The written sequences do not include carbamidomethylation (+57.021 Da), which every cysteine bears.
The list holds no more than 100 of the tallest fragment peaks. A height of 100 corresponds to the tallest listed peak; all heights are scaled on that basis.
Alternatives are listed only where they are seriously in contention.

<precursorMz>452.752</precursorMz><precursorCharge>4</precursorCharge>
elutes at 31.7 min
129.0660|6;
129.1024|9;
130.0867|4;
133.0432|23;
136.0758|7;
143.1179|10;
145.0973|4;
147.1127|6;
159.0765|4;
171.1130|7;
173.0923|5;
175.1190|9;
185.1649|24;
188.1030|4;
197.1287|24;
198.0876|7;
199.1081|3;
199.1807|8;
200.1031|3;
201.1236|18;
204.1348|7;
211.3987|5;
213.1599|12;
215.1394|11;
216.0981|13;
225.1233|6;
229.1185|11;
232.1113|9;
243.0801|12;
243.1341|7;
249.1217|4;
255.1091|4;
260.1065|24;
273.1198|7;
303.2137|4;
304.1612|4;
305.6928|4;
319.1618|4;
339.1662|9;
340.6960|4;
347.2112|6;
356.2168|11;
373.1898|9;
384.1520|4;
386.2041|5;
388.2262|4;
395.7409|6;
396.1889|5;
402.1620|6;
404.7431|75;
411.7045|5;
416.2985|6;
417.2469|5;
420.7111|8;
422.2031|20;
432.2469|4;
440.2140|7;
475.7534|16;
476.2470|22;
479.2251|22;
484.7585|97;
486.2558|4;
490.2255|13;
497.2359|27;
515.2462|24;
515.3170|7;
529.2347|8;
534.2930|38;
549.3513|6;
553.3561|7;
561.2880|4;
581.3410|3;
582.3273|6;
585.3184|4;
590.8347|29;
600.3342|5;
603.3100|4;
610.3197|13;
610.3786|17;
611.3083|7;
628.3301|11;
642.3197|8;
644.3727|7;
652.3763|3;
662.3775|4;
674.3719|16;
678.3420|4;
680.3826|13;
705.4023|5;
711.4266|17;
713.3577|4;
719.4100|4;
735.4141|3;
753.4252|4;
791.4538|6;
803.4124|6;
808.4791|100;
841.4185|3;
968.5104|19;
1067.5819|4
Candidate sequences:
#1 EINTGIIVCPTGHLRK (almost certain)
Chemical formula: C78H134N24O23S; Calculated monoisotopic mass: 1806.9774 Da; Matched intensity: 70%; Bond coverage: 12 of 15; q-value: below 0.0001; Organism: Cupriavidus necator; Order not fixed by the main ion series: E1-I2, N3-G5
Peaks accounted for:
y1	147.11
y2	303.21
y3	416.30
y4	553.36
y5	610.38
y5++	305.69
y6	711.43
y6++	356.22
y7	808.48
y7++	404.74
y8	968.51
y8++	484.76
y9	1067.58
y9++	534.29
y10++	590.83
b2	243.13
b5	515.25
b6	628.33
y1-H2O	129.10
y1-NH3	130.09
y6-H2O++	347.21
y7-NH3	791.45
y7-H2O++	395.74
y8-H2O++	475.75
y8-NH3++	476.25
y10-NH3++	582.33
b2-H2O	225.12
b3-H2O	339.17
b4-H2O	440.21
b5-H2O	497.24
b6-H2O	610.32
b6-NH3	611.31
a2	215.14
a6	600.33
GI-CO internal	143.12
TG internal	159.08
GI internal	171.11
IV-CO internal	185.16
NT-CO internal	188.10
NT-H2O internal	198.09
PT internal	199.11
IV internal	213.16
NT internal	216.10
VC-CO internal	232.11
NTG-H2O internal	255.11
VC internal	260.11
NTG internal	273.12
IVC internal	373.19
INTG internal	386.20
PTGHLR internal	662.38
immonium C(cam)	133.04
Another precursor seems to contribute: VELEIDGK (2+), giving y2 204.13, b2 229.12, y3 319.16, y4 432.25, y5 561.29, y6 674.37, y7 803.41

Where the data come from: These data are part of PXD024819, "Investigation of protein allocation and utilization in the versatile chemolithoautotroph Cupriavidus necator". Source species: Cupriavidus necator H16. Experimental condition: strain: H16 (DSM 428); genome: GCA_000009285.2; material: whole cells; setting: chemostat steady state; medium: minimal medium, ammonium limitation (fructose carbon source); dilution rate: 0.20 per hour. Proteins were digested with trypsin. Measured on Q Exactive HF (HCD).